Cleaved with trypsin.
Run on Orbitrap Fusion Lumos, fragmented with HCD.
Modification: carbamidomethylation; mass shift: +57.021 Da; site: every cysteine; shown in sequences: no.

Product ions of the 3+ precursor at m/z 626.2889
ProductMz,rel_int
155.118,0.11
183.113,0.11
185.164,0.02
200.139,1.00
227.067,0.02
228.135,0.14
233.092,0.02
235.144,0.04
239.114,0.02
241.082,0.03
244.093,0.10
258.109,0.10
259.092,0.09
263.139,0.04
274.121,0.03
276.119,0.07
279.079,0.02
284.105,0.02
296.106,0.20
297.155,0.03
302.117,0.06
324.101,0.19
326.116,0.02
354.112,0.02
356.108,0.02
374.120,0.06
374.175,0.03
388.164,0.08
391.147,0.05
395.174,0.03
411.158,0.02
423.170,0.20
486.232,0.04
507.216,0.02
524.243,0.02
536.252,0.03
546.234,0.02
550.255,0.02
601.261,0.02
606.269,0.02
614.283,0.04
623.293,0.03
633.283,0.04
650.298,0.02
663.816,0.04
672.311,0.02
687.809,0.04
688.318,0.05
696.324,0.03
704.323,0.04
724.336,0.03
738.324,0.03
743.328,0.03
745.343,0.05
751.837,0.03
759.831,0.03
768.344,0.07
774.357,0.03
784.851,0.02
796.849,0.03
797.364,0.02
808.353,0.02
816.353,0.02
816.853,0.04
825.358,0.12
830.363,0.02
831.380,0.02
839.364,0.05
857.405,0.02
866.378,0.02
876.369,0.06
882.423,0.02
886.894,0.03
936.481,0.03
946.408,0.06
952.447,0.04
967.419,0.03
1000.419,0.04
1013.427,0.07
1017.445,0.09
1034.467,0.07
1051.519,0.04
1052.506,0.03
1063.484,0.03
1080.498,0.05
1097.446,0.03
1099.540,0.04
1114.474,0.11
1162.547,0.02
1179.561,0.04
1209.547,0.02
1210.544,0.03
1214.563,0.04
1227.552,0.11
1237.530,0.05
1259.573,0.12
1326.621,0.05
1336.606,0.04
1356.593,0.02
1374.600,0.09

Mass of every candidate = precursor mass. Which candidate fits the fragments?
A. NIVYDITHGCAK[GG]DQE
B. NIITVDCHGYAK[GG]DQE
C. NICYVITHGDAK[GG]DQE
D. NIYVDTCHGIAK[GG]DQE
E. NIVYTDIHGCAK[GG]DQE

C, i.e. NICYVITHGDAK[GG]DQE.

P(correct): 99%
Fragment annotation:
ion	m/z
a2	200.14
b2	228.14
int YV-CO	235.14
int TH	239.11
int DQ	244.09
y2-H2O	258.11
y2-NH3	259.09
int YV	263.14
int IC	274.12
y2	276.12
int CY-CO	296.11
int CY	324.10
y3-NH3	374.12
b3	388.16
y3	391.15
int CYV	423.17
int K[GG]DQ	486.23
y8(2+)	507.22
int ICYV	536.25
y10(2+)	614.28
y4	633.28
b5	650.30
y11(2+)	663.82
y5	704.32
y12(2+)	745.34
y13-H2O(2+)	816.35
y13-NH3(2+)	816.85
y13(2+)	825.36
y7	876.37
y8	1013.43
y9-NH3	1097.45
y9	1114.47
y10-H2O	1209.55
y10-NH3	1210.54
y10	1227.55
y11	1326.62